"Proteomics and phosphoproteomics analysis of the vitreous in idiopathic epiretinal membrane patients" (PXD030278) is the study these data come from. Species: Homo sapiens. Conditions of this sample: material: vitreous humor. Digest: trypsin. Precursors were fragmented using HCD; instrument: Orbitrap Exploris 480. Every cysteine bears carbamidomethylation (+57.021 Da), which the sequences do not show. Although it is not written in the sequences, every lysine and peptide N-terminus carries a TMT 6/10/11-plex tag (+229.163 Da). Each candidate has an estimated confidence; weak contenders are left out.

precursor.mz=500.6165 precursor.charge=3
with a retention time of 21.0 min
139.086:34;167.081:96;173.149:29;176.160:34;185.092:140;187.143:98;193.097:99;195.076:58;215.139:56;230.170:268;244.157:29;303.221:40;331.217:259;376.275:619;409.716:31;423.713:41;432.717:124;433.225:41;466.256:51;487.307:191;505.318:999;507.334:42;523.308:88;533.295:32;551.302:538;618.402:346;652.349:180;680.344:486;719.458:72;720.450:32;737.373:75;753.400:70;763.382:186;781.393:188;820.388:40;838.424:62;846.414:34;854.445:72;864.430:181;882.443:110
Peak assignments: -
Ranking: unassigned